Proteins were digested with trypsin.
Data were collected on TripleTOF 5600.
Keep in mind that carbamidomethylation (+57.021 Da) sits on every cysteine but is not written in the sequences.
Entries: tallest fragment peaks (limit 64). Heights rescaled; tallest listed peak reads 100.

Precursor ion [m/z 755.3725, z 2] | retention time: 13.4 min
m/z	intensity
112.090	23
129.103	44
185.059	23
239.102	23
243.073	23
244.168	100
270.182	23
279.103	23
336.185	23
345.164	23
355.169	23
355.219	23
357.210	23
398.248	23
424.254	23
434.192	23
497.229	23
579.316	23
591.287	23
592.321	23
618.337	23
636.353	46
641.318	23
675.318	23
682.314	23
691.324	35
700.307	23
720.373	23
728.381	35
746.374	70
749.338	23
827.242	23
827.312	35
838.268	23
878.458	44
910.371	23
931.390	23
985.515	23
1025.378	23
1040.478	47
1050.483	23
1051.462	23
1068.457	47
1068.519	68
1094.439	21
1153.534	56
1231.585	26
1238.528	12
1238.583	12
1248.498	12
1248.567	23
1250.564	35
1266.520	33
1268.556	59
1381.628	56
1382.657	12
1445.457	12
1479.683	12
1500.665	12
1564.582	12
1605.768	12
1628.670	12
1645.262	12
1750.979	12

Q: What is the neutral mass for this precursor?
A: Computed: 1508.730 Da. Method: (m/z − 1.00728) × 2.

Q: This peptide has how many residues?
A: It has 13 residues.

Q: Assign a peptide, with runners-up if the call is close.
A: KIDCDLEGHPTPK
Confidence: very high

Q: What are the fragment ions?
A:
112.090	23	n/a
129.103	44	y1-H2O
185.059	23	n/a
239.102	23	n/a
243.073	23	n/a
244.168	100	y2
270.182	23	n/a
279.103	23	n/a
336.185	23	n/a
345.164	23	n/a
355.169	23	n/a
355.219	23	n/a
357.210	23	b3
398.248	23	n/a
424.254	23	y4-H2O
434.192	23	n/a
497.229	23	n/a
579.316	23	y5
591.287	23	n/a
592.321	23	n/a
618.337	23	y6-H2O
636.353	46	y6
641.318	23	n/a
675.318	23	n/a
682.314	23	b12^2+
691.324	35	y12^2+
700.307	23	n/a
720.373	23	n/a
728.381	35	n/a
746.374	70	prec-H2O^2+
749.338	23	n/a
827.242	23	n/a
827.312	35	n/a
838.268	23	n/a
878.458	44	y8
910.371	23	n/a
931.390	23	n/a
985.515	23	n/a
1025.378	23	n/a
1040.478	47	a9
1050.483	23	b9-H2O
1051.462	23	b9-NH3
1068.457	47	b9
1068.519	68	n/a
1094.439	21	n/a
1153.534	56	y10
1231.585	26	n/a
1238.528	12	n/a
1238.583	12	n/a
1248.498	12	n/a
1248.567	23	b11-H2O
1250.564	35	y11-H2O
1266.520	33	n/a
1268.556	59	y11
1381.628	56	y12
1382.657	12	n/a
1445.457	12	n/a
1479.683	12	n/a
1500.665	12	n/a
1564.582	12	n/a
1605.768	12	n/a
1628.670	12	n/a
1645.262	12	n/a
1750.979	12	n/a

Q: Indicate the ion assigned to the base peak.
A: Assignment for m/z 244.168: y2, i.e. the last 2 residues (PK), charge 1+.

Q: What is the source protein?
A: Transketolase (A0A8C2AFC8), residues 109 to 121 (shared; other genes: 12).

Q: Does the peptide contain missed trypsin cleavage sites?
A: Total missed: 1 (after K1).

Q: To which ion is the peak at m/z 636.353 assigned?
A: m/z 636.353 is labelled y6, which refers to the last 6 residues (GHPTPK), charge 1+.